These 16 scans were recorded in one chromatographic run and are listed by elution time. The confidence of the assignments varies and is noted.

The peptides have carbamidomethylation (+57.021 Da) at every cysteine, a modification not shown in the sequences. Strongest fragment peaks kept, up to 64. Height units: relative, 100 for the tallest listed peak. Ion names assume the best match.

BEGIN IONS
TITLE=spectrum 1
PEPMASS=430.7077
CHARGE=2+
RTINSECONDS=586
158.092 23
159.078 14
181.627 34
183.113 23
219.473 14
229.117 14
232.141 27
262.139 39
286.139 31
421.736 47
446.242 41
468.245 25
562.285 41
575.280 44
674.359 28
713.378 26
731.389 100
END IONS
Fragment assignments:
y5 575.280
y4 446.242
b3 286.139
y6 674.359
y2 232.141
y1-NH3 158.092
a2 159.078
Match: ADVEVDGR [secure, 99%]
Error: -3.1 ppm | Explained intensity: 36% | Backbone bonds with an ion: 4 of 7 | Source protein: GTP-binding protein RHO1 (RHO1, P06780) | Position in protein: 49-56 | Observed mass: 859.401 Da

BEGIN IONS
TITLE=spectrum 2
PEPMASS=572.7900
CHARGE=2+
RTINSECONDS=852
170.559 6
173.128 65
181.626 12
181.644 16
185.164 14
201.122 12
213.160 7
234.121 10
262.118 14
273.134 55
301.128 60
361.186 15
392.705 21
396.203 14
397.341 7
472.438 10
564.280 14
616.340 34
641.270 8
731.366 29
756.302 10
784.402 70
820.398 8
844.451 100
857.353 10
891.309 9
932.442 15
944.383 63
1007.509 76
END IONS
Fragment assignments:
y8 844.451
y9 1007.509
b2 301.128
a2 273.134
y6 616.340
y7 731.366
b3-H2O 396.203
p-NH3 2+ 564.280
Match: HYLDTATAPR [probable, 90%]
Error: -1.6 ppm | Explained intensity: 49% | Backbone bonds with an ion: 4 of 9 | Source protein: Cytochrome b-c1 complex subunit 6, mitochondrial (QCR6, P00127) | Position in protein: 132-141 | Observed mass: 1143.565 Da

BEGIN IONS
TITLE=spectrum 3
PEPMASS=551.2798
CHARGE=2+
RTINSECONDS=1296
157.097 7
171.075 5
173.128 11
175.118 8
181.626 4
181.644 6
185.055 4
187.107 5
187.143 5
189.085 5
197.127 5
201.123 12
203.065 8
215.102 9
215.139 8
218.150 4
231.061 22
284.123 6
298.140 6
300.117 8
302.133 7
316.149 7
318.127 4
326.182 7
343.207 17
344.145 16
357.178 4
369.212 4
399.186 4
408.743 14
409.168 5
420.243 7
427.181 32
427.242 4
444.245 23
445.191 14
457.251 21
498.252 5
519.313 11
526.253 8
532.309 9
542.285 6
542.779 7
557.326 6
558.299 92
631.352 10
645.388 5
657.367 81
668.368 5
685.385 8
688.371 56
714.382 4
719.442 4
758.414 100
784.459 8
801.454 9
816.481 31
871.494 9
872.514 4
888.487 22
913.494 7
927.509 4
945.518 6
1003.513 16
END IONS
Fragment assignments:
y7 758.414
y5 558.299
y6 657.367
b4-H2O 427.181
b2 231.061
y4 457.251
y3 343.207
b3 344.145
b4 445.191
internal-TV 201.123
internal-TV-CO 173.128
y8 871.494
y1 175.118
internal-LT 215.139
a2 203.065
b5-H2O 526.253
y3-NH3 326.182
a3 316.149
internal-LT-H2O 197.127
internal-LT-CO 187.143
y8-H2O 2+ 427.242
Match: DDLTVTNPAR [secure, 99%]
Error: -1.0 ppm | Explained intensity: 56% | Backbone bonds with an ion: 7 of 9 | Source protein: Enolase 2 (ENO2, P00925) | Position in protein: 321-330 | Observed mass: 1100.545 Da

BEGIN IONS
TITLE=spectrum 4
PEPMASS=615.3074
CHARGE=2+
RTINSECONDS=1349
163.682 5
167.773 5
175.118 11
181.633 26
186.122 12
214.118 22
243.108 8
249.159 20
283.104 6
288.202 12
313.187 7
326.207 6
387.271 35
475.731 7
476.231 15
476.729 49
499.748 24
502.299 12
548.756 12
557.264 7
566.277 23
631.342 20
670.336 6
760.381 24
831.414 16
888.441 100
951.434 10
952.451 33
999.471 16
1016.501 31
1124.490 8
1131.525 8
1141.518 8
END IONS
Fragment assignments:
y8 888.441
y3 387.271
y9 1016.501
y6 760.381
y9-H2O 2+ 499.748
b2 214.118
y5 631.342
y9-NH3 999.471
y7 831.414
a2 186.122
y2 288.202
y4 502.299
internal-NQ 243.108
y10-NH3 2+ 557.264
Match: VNQGAEEDVRI [secure, 99%]
Error: -3.7 ppm | Explained intensity: 56% | Backbone bonds with an ion: 8 of 10 | Source protein: Phospho-2-dehydro-3-deoxyheptonate aldolase, tyrosine-inhibited (ARO4, P32449) | Position in protein: 15-25 | Observed mass: 1228.600 Da

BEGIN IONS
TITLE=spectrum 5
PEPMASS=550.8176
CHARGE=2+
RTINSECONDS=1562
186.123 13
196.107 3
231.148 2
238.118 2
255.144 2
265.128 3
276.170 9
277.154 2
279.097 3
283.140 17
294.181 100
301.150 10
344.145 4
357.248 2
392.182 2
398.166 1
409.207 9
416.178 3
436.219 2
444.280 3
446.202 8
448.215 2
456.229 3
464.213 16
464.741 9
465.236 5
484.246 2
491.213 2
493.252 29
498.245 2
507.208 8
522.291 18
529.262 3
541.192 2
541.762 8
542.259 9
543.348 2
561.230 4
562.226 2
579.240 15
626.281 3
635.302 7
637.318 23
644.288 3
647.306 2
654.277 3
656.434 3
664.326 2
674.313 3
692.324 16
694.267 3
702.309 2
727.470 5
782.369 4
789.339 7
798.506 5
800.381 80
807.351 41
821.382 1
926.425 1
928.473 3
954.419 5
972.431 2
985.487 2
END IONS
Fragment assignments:
y7 727.470
y8 798.506
y4 444.280
y6 656.434
y5 543.348
y3 357.248
Match: GSGTAAIVSPIK [probable, 85%]
Error: -2.8 ppm | Explained intensity: 4% | Backbone bonds with an ion: 6 of 11 | Source protein: Branched-chain-amino-acid aminotransferase, cytosolic (BAT2, P47176) | Position in protein: 314-325 | Observed mass: 1099.621 Da

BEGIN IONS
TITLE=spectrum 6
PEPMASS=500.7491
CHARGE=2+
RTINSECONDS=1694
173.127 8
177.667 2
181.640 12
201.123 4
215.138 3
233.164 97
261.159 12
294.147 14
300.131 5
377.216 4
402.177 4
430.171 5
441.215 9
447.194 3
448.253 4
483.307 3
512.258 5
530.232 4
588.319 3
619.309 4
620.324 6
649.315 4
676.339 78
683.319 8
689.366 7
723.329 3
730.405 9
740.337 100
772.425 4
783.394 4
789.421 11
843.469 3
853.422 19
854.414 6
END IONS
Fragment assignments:
y7 740.337
a2 233.164
y7-CH4SO 676.339
y8 853.422
y2 294.147
b2 261.159
y8-CH4SO 789.421
y3 441.215
y6 683.319
internal-GGNA 300.131
y4 512.258
y3-CH4SO 377.216
y4-CH4SO 448.253
Match: FLGGNAFM[Oxidation]K [secure, 99%]
Error: -1.1 ppm | Explained intensity: 78% | Backbone bonds with an ion: 6 of 8 | Source protein: V-type proton ATPase subunit C (VMA5, P31412) | Position in protein: 350-358 | Observed mass: 999.484 Da

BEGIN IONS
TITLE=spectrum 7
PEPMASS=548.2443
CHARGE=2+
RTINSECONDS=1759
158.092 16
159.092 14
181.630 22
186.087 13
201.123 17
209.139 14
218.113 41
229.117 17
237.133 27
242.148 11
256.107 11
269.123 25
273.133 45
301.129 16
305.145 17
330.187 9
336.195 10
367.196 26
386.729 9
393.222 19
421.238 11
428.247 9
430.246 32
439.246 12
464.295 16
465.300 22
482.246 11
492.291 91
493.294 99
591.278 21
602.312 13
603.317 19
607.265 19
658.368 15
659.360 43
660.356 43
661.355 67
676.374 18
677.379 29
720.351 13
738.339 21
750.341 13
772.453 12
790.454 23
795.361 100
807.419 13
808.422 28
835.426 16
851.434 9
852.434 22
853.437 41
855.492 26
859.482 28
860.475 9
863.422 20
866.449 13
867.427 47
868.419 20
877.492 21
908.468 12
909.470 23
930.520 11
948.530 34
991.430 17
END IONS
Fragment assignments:
y7 795.361
a2 273.133
y6 738.339
y5 591.278
b2 301.129
y1-NH3 158.092
Imm-W 159.092
Match: NWGFSEAER [uncertain, 50%]
Observed mass: 1094.474 Da

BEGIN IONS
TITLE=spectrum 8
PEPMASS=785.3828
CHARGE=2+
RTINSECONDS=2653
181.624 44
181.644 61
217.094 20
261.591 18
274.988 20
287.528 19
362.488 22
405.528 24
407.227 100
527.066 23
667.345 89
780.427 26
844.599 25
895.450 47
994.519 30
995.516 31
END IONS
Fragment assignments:
y3 407.227
y5 667.345
y7 895.450
y8 M+1 995.516
y8 994.519
y6 780.427
Match: FNGEQVDIPYPYK [probable, 90%]
Error: -0.0 ppm | Explained intensity: 54% | Backbone bonds with an ion: 5 of 12 | Source protein: Squalene epoxidase ERG1 (ERG1, P32476) | Position in protein: 94-106 | Observed mass: 1568.751 Da

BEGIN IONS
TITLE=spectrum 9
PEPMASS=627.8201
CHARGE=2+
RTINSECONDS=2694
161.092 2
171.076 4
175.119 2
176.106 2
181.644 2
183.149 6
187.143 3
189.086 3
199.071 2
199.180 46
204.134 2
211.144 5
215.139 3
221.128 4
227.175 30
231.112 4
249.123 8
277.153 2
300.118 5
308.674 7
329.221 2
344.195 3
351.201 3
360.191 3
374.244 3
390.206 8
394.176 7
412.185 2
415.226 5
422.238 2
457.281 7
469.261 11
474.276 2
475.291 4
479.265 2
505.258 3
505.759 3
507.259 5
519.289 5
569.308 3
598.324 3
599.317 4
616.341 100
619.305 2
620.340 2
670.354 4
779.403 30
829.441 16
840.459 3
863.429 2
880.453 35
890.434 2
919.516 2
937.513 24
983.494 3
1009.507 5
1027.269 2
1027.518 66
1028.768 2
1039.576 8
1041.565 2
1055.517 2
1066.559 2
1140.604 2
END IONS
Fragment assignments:
y9 937.513
y9 2+ 469.261
b3-H2O 300.118
b2-H2O 171.076
y6 670.354
y8 840.459
b2 189.086
y5 569.308
y3 351.201
y4 422.238
p-NH3 2+ 619.305
y2 204.134
a2 161.092
y10 1066.559
Match: TSEPGLTFAFGK [probable, 90%]
Error: -2.8 ppm | Explained intensity: 13% | Backbone bonds with an ion: 8 of 11 | Source protein: Saccharopepsin (PEP4, P07267) | Position in protein: 182-193 | Observed mass: 1253.626 Da

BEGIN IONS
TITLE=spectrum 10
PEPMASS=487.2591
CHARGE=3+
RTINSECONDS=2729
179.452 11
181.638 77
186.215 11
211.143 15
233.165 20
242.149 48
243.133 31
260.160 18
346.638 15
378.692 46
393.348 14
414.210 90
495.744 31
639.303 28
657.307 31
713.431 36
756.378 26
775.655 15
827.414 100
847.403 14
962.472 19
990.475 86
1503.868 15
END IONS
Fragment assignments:
b7 827.414
b7 2+ 414.210
b8 990.475
y2-H2O 242.149
b6 2+ 378.692
y2-NH3 243.133
b8 2+ 495.744
b5 657.307
b5-H2O 639.303
b6 756.378
y2 260.160
internal-PI 211.143
Match: RHSEFVAYPIQL [probable, 90%]
Error: -4.4 ppm | Explained intensity: 69% | Backbone bonds with an ion: 5 of 11 | Observed mass: 1458.755 Da

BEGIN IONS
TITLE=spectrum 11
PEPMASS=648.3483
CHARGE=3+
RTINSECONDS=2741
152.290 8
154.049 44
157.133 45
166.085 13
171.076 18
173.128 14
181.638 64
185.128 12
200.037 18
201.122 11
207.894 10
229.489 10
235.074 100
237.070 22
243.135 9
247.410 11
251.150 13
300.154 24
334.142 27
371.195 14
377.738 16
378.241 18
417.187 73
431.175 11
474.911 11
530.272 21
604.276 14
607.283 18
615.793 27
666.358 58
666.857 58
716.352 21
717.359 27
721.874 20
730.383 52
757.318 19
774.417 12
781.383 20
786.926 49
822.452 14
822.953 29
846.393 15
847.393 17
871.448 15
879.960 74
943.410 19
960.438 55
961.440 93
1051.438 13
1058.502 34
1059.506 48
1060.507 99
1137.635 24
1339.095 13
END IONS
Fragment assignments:
y15 2+ 879.960
y11 2+ M+1 666.857
y11 2+ 666.358
y12 2+ 730.383
y13 2+ 786.926
a2 157.133
b3 300.154
y12-NH3 2+ 721.874
b8-NH3 781.383
y6 2+ 377.738
y15-NH3 2+ 871.448
y14 2+ 822.452
b4 371.195
b2 185.128
Match: ALDALQGEYIDNRPVRL [probable, 90%]
Error: -2.1 ppm | Explained intensity: 30% | Backbone bonds with an ion: 6 of 16 | Source protein: Nuclear localization sequence-binding protein (NSR1, P27476) | Position in protein: 324-340 | Observed mass: 1942.023 Da

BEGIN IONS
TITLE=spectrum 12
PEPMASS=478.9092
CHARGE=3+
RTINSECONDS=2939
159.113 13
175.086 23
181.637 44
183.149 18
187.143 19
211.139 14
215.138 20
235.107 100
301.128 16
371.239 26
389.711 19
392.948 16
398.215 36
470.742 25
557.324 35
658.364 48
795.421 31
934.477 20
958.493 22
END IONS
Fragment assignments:
a2 235.107
y5 658.364
y6 2+ 398.215
y4 557.324
y6 795.421
y3 371.239
y7-H2O 2+ 470.742
y7 958.493
internal-TL 215.138
internal-TL-CO 187.143
internal-YH 301.128
Match: DFTLYHTWPVR [secure, 99%]
Error: -2.4 ppm | Explained intensity: 69% | Backbone bonds with an ion: 5 of 10 | Source protein: V-type proton ATPase catalytic subunit A (VMA1, P17255) | Position in protein: 209-219 | Observed mass: 1433.706 Da

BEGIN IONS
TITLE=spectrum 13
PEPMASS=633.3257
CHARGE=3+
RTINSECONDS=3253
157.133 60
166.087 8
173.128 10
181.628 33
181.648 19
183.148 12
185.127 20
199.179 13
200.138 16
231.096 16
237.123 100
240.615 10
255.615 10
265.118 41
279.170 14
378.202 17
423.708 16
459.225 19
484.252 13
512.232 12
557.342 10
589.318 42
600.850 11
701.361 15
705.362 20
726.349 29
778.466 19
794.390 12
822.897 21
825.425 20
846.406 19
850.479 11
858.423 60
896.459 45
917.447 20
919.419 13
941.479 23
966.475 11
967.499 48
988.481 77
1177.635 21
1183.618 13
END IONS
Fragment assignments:
a2 237.123
y9 967.499
y8 896.459
y11 2+ 589.318
b2 265.118
y6 726.349
y11 1177.635
y7 825.425
b3 378.202
y9 2+ 484.252
Match: TYLLDDPLAAVDEHVAR [probable, 90%]
Error: -1.5 ppm | Explained intensity: 37% | Backbone bonds with an ion: 7 of 16 | Source protein: Metal resistance protein YCF1 (YCF1, P39109) | Position in protein: 773-789 | Observed mass: 1896.955 Da

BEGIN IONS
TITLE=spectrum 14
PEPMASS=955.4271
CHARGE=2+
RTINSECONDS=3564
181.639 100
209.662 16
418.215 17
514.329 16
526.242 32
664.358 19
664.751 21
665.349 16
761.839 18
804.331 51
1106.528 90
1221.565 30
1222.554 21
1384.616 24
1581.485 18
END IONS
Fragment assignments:
y9 1106.528
b7 804.331
b5 526.242
y10 1221.565
y11 1384.616
y5 664.358
Match: PFSGHYDPETDFVWGR [probable, 90%]
Error: -1.8 ppm | Explained intensity: 50% | Backbone bonds with an ion: 4 of 15 | Source protein: Carboxypeptidase S (CPS1, P27614) | Position in protein: 186-201 | Observed mass: 1908.840 Da

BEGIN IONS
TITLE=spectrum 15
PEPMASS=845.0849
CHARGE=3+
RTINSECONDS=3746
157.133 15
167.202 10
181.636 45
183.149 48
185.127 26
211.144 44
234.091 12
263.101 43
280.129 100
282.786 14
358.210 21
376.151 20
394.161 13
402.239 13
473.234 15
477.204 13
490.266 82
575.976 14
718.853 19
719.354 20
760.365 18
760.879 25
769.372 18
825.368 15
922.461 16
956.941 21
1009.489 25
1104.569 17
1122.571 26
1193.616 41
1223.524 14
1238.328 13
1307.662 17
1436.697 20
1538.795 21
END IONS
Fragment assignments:
y2 280.129
y4 490.266
internal-LP-CO 183.149
internal-LP 211.144
y2-NH3 263.101
b12 1193.616
b2 185.127
b11 1122.571
b10 1009.489
b18-H2O 2+ 956.941
internal-PIF 358.210
internal-ETY-H2O 376.151
b14 1436.697
b14 2+ M+1 719.354
b14 2+ 718.853
b15-H2O 2+ 760.365
b15 2+ 769.372
b11-H2O 1104.569
b13 1307.662
b9 922.461
y4-NH3 473.234
a2 157.133
internal-ETY 394.161
Match: AILDSIHDGSLANETYETLPIFN [probable, 90%]
Error: -2.2 ppm | Explained intensity: 77% | Backbone bonds with an ion: 10 of 22 | Source protein: Phosphoenolpyruvate carboxykinase (ATP) (PCK1, P10963) | Position in protein: 465-487 | Observed mass: 2532.233 Da

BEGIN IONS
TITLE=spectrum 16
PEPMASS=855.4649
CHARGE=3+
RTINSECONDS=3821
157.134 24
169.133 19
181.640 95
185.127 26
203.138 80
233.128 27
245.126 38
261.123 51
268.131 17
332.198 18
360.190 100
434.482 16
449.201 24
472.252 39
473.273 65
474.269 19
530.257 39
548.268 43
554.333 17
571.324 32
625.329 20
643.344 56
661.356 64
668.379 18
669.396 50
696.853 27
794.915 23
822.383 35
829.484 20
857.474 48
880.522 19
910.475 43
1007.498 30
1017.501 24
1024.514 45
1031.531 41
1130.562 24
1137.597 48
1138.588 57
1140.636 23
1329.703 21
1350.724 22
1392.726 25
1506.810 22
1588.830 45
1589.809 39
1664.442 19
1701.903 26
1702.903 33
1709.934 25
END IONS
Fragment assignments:
internal-PYV 360.190
y2 203.138
internal-PYVL 473.273
b6 661.356
b6-H2O 643.344
internal-PYVLPV 669.396
b8 857.474
y13 1137.597
y12 1024.514
y11 910.475
b5 548.268
b5-H2O 530.257
internal-PFLN 472.252
internal-PFLNV 571.324
y12-NH3 1007.498
y2-H2O 185.127
b4 449.201
a8 829.484
internal-FLNV 474.269
internal-PVPFLN 668.379
internal-PVPFL 554.333
b3-H2O 268.131
Match: TSPYVLPVPFLNVLNGGSHAGGALAL [probable, 90%]
Error: -2.7 ppm | Explained intensity: 52% | Backbone bonds with an ion: 8 of 25 | Observed mass: 2563.373 Da

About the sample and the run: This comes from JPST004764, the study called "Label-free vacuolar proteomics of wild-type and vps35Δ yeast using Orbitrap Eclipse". Biological source: Saccharomyces cerevisiae. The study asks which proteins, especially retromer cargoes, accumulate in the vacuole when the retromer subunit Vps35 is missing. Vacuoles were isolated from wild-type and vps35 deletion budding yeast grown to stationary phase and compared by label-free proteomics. Sample details: strain: BY4741; material: isolated vacuoles; genotype: wild type; time: stationary phase. The sample was digested using trypsin. Setup: Orbitrap Eclipse, HCD.